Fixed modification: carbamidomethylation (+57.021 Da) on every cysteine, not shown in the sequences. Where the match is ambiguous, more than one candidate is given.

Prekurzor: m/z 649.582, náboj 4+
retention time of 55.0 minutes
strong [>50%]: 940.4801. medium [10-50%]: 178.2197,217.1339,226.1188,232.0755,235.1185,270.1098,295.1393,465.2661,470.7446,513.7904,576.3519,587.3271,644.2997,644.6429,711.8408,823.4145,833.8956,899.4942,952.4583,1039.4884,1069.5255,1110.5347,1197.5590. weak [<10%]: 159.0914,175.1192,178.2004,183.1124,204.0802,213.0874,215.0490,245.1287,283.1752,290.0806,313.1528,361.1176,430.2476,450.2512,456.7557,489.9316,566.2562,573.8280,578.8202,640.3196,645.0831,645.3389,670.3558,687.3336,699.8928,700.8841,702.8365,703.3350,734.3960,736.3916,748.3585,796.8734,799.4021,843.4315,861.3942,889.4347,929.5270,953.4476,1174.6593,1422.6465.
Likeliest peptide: HPLKPDIQPFPQSASESCPGKFK (0.99)
PTMs: only the fixed ones
Calculated mass: 2594.2951 Da
Matched intensity: 49%
Bond coverage: 11 of 22
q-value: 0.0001
Neutral mass: 2594.299 Da
Order not shown by the fragments: H1-P2, L3-Q8, P11-Q12, P19-K23
Peak labels:
| m/z | ion |
|---|---|
| 213.0874 | internal PD |
| 217.1339 | internal PF-28 |
| 226.1188 | internal QP |
| 235.1185 | b2 |
| 245.1287 | internal PF |
| 283.1752 | internal PGK |
| 295.1393 | internal PQS-18 |
| 313.1528 | internal PQS |
| 430.2476 | internal PGKF |
| 456.7557 | b8-17^2 |
| 465.2661 | b8^2 |
| 513.7904 | b9^2 |
| 576.3519 | y5 |
| 578.8202 | b10-17^2 |
| 587.3271 | b10^2 |
| 645.0831 | precursor-18^4 |
| 645.3389 | precursor-18^4 13C |
| 699.8928 | b12^2 |
| 702.8365 | y13-18^2 |
| 703.3350 | y13-17^2 |
| 711.8408 | y13^2 |
| 734.3960 | b13-18^2 |
| 736.3916 | y6 |
| 823.4145 | y7 |
| 833.8956 | y15^2 |
| 929.5270 | b8 |
| 952.4583 | y8 |
| 1039.4884 | y9 |
| 1110.5347 | y10 |
| 1197.5590 | y11 |

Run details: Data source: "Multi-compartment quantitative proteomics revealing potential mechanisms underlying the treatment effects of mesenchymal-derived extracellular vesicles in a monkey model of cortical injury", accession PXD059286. Sample origin: Macaca mulatta. Aged female rhesus monkeys received a cortical injury to the hand area of primary motor cortex and were given intravenous vehicle (PBS) or mesenchymal stromal cell-derived extracellular vesicles; brain tissue, CSF and plasma proteomes were profiled over time. These runs are depleted plasma collected 14 days after injury, before the second infusion, from six monkeys. enzyme=trypsin. The peptide ions were fragmented by HCD; the mass spectrometer was Orbitrap Fusion Lumos.